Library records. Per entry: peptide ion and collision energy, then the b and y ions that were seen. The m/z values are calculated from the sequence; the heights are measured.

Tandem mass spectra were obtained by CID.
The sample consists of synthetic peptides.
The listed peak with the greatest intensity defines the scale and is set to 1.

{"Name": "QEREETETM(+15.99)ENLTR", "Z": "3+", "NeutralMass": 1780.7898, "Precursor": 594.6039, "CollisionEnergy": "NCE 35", "masses": [175.12, 276.17, 387.17, 389.25, 390.19, 440.71, 451.70, 502.22, 503.29, 505.23, 543.25, 555.76, 575.74, 620.28, 632.34, 640.26, 672.29, 697.28, 753.82, 762.85, 773.34, 779.37, 804.35, 827.37, 880.42, 902.39, 1003.43, 1009.46], "heights": [0.04, 0.35, 0.04, 0.26, 0.30, 1.00, 0.26, 0.39, 0.61, 0.09, 0.09, 0.13, 0.43, 0.04, 0.87, 0.35, 0.13, 0.26, 0.48, 0.22, 0.17, 0.57, 0.17, 0.04, 0.43, 0.43, 0.13, 0.04], "ann": ["y1", "y2", "b6^2+", "y3", "y6^2+", "y7^2+", "b7^2+", "b8^2+", "y4", "y8^2+", "b4", "y9^2+", "b9^2+", "y10^2+", "y5", "b10^2+", "b5", "b11^2+", "b12^2+", "y12^2+", "b6", "y6", "b13^2+", "y13^2+", "y7", "b7", "b8", "y8"]}

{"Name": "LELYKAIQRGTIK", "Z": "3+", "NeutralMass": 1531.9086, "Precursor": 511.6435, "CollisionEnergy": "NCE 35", "masses": [243.13, 356.22, 408.26, 418.27, 443.78, 480.28, 558.33, 574.37, 589.36, 637.37, 645.90, 647.38, 693.91, 702.43, 710.42, 718.41, 886.55], "heights": [0.10, 0.02, 0.01, 0.02, 0.05, 0.01, 0.02, 0.01, 0.22, 0.12, 1.00, 0.24, 0.06, 0.08, 0.28, 0.01, 0.02], "ann": ["b2", "b3", "y7^2+", "y4", "y8^2+", "b8^2+", "b9^2+", "y5", "y10^2+", "b11^2+", "y11^2+", "b5", "b12^2+", "y6", "y12^2+", "b6", "y8"]}

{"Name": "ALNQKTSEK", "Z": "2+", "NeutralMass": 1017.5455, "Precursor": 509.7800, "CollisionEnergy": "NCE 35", "masses": [147.11, 185.13, 276.16, 299.17, 360.70, 363.19, 417.72, 427.23, 436.73, 464.24, 474.26, 555.32, 592.33, 656.37, 720.39, 743.40, 834.43, 872.45], "heights": [0.06, 0.19, 0.08, 0.06, 0.02, 0.19, 1.00, 0.08, 0.02, 0.33, 0.42, 0.04, 0.29, 0.10, 0.21, 0.08, 0.62, 0.23], "ann": ["y1", "b2", "y2", "b3", "y6^2+", "y3", "y7^2+", "b4", "b8^2+", "y4", "y8^2+", "b5", "y5", "b6", "y6", "b7", "y7", "b8"]}

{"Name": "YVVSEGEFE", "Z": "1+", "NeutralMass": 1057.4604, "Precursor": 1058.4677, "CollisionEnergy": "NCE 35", "masses": [362.21, 449.24, 481.19, 578.28, 610.24, 635.30, 697.27, 764.35, 796.34, 911.41], "heights": [0.04, 0.03, 0.02, 0.14, 0.13, 0.08, 0.53, 0.63, 0.36, 1.00], "ann": ["b3", "b4", "y4", "b5", "y5", "b6", "y6", "b7", "y7", "b8"]}

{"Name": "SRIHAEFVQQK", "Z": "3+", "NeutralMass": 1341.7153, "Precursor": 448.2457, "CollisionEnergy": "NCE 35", "masses": [147.11, 202.12, 244.14, 247.65, 275.17, 283.16, 325.19, 347.69, 357.22, 403.23, 421.22, 425.23, 470.75, 494.28, 502.30, 534.78, 550.30, 565.32, 598.81, 649.37, 694.36, 778.41, 841.43, 849.45, 940.50, 1068.56], "heights": [0.05, 0.01, 0.04, 0.37, 0.08, 0.51, 0.07, 1.00, 0.07, 0.14, 0.46, 0.13, 0.18, 0.84, 0.35, 0.42, 0.03, 0.14, 0.27, 0.75, 0.13, 0.25, 0.06, 0.12, 0.10, 0.02], "ann": ["y1", "y3^2+", "b2", "b4^2+", "y2", "b5^2+", "y5^2+", "b6^2+", "b3", "y3", "b7^2+", "y7^2+", "b8^2+", "b4", "y4", "b9^2+", "y9^2+", "b5", "b10^2+", "y5", "b6", "y6", "b7", "y7", "b8", "b9"]}

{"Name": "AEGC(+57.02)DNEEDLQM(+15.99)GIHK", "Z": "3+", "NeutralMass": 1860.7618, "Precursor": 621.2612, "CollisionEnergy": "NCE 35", "masses": [201.09, 421.73, 601.31, 665.31, 722.82, 802.84, 831.35, 858.34, 895.87], "heights": [0.03, 0.01, 0.03, 0.02, 0.08, 0.05, 1.00, 0.01, 0.01], "ann": ["b2", "y7^2+", "y5", "y11^2+", "y12^2+", "y13^2+", "y14^2+", "b15^2+", "y15^2+"]}

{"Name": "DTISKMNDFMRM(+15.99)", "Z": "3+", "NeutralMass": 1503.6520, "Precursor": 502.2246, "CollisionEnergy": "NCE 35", "masses": [166.05, 217.08, 227.10, 300.64, 322.15, 330.17, 338.67, 358.15, 395.69, 415.17, 417.20, 453.19, 480.69, 526.74, 544.74, 545.29, 588.25, 592.26, 600.26, 644.80, 670.31, 695.32, 715.29, 905.40], "heights": [0.12, 0.14, 0.03, 0.05, 0.04, 0.04, 0.01, 0.01, 0.02, 0.02, 0.04, 0.25, 0.44, 0.03, 0.05, 0.02, 1.00, 0.01, 0.06, 0.71, 0.08, 0.02, 0.03, 0.02], "ann": ["y1", "b2", "y3^2+", "y4^2+", "y2", "b3", "b6^2+", "y5^2+", "b7^2+", "y6^2+", "b4", "y3", "y7^2+", "b9^2+", "y8^2+", "b5", "y9^2+", "b10^2+", "y4", "y10^2+", "b11^2+", "y11^2+", "y5", "b8"]}

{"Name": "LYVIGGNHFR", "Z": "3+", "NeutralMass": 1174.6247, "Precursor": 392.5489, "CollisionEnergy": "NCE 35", "masses": [277.15, 344.17, 376.22, 400.71, 450.25, 531.78, 687.33], "heights": [0.15, 0.08, 0.03, 0.14, 1.00, 0.18, 0.03], "ann": ["b2", "y6^2+", "b3", "y7^2+", "y8^2+", "y9^2+", "y6"]}

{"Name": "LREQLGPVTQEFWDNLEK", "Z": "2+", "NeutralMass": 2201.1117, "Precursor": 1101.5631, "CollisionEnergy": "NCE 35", "masses": [389.24, 399.24, 503.28, 527.29, 618.31, 640.38, 655.31, 697.40, 753.37, 792.91, 794.45, 804.39, 850.43, 893.52, 907.45, 951.46, 963.99, 966.97, 994.57, 1028.51, 1045.02, 1080.50, 1122.63, 1208.56, 1251.67, 1309.61, 1398.74, 1408.67, 1505.73, 1562.75, 1584.82, 1675.83, 1699.84, 1803.89, 1813.89, 1926.97, 1932.93], "heights": [0.04, 0.07, 0.41, 0.14, 0.16, 0.27, 0.01, 0.23, 0.01, 0.03, 0.04, 0.21, 0.04, 0.54, 0.09, 0.30, 0.19, 0.03, 0.19, 0.20, 0.07, 0.22, 0.26, 0.07, 0.58, 0.31, 0.46, 0.02, 0.18, 0.31, 0.37, 0.06, 1.00, 0.02, 0.12, 0.14, 0.05], "ann": ["y3", "b3", "y4", "b4", "y5", "b5", "y10^2+", "b6", "y12^2+", "b13^2+", "b7", "y6", "b14^2+", "b8", "b15^2+", "y7", "b16^2+", "y16^2+", "b9", "b17^2+", "y17^2+", "y8", "b10", "y9", "b11", "y10", "b12", "y11", "y12", "y13", "b13", "y14", "b14", "y15", "b15", "b16", "y16"]}

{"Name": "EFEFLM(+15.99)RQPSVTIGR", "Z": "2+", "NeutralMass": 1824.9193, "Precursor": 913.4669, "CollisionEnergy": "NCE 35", "masses": [710.89, 729.43, 848.95, 857.48], "heights": [1.00, 0.67, 1.00, 0.33], "ann": ["y12^2+", "y7", "y14^2+", "y8"]}

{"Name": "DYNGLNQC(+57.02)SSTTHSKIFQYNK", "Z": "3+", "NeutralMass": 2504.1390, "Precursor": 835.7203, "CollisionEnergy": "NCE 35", "masses": [261.16, 279.10, 393.14, 424.22, 450.16, 514.28, 552.28, 563.25, 582.81, 633.34, 677.29, 683.86, 699.35, 727.38, 739.80, 770.89, 783.32, 805.35, 812.43, 850.91, 903.91, 914.94, 940.53, 965.38, 971.96, 977.44, 1027.56, 1028.50, 1041.47, 1057.01, 1114.03, 1180.02], "heights": [0.01, 0.03, 0.02, 0.02, 0.06, 0.03, 0.02, 0.04, 0.02, 0.04, 0.01, 0.02, 0.06, 0.07, 0.01, 0.20, 0.01, 0.04, 0.07, 0.21, 0.01, 0.20, 0.01, 0.02, 1.00, 0.03, 0.02, 0.22, 0.03, 0.72, 0.44, 0.02], "ann": ["y2", "b2", "b3", "y3", "b4", "y8^2+", "y4", "b5", "y9^2+", "y10^2+", "b6", "y11^2+", "y5", "y12^2+", "b13^2+", "y13^2+", "b14^2+", "b7", "y6", "y14^2+", "b16^2+", "y15^2+", "y7", "b8", "y16^2+", "b17^2+", "y8", "y17^2+", "b18^2+", "y18^2+", "y19^2+", "b20^2+"]}

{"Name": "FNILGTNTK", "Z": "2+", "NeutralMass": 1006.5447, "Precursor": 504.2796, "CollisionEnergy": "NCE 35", "masses": [248.16, 262.12, 362.20, 373.72, 375.20, 463.25, 488.29, 520.27, 545.31, 633.36, 646.36, 746.44, 860.48, 861.45], "heights": [0.01, 0.66, 0.05, 0.04, 0.54, 0.08, 0.34, 0.96, 0.03, 1.00, 0.02, 0.57, 0.04, 0.03], "ann": ["y2", "b2", "y3", "y7^2+", "b3", "y4", "b4", "y5", "b5", "y6", "b6", "y7", "y8", "b8"]}

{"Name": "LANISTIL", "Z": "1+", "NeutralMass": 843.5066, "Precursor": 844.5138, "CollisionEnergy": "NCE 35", "masses": [299.17, 412.26, 499.29, 546.35, 600.34, 660.39, 713.42, 731.43], "heights": [0.01, 0.07, 0.04, 0.03, 0.18, 0.11, 1.00, 0.03], "ann": ["b3", "b4", "b5", "y5", "b6", "y6", "b7", "y7"]}